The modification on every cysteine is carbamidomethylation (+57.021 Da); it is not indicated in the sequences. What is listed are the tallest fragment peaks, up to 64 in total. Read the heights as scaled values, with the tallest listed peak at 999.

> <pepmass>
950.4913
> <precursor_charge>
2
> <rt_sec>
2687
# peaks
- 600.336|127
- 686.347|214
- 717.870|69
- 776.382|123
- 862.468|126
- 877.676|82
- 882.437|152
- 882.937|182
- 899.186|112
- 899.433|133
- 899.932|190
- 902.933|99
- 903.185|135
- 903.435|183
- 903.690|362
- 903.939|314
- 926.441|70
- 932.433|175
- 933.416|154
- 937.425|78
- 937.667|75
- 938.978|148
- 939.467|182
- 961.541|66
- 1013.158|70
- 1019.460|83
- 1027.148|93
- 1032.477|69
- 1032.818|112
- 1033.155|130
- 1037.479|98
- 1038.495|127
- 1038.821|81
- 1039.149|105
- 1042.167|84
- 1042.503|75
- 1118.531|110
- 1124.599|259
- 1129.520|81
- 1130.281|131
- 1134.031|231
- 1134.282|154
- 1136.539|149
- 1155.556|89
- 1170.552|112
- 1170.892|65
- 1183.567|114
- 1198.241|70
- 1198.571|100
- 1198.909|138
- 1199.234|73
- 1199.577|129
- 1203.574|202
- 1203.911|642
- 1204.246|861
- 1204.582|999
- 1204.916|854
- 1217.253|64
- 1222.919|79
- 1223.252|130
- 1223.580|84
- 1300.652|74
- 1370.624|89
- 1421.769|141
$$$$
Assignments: 600.34 y6, 862.47 y8 +YV, 961.54 y9 +V, 1124.60 y10 +Y, 1421.77 y13 +PSI, 776.38 b7, 1300.65 b11, 1183.57 b10-H2O
Candidates:
- LSYDPSIYVYVPAVADK (0.90)
Elemental formula: C90H134N18O27 | Mass error: +0.8 ppm | Backbone bonds with an ion: 5 of 16 | Source protein: 4,4'-diapophytoene desaturase (4,4'-diaponeurosporene-forming) (crtN, Q99R76) | Species: Staphylococcus aureus | Residues whose order the peaks leave open: L1-D4, P5-I7, Y10-V11, P12-K17

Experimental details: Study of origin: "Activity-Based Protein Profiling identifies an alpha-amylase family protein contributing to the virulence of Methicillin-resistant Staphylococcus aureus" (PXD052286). Taxon: Staphylococcus aureus. Sample details: strain: USA300 JE2; material: cells; medium: tryptic soy agar with 100 mM MgCl2; time: 24 h growth; extract: streptavidin enrichment of probe-labelled proteins. Proteolysis was carried out with trypsin. The mass spectrometer used was LTQ Orbitrap, with CID as the fragmentation method.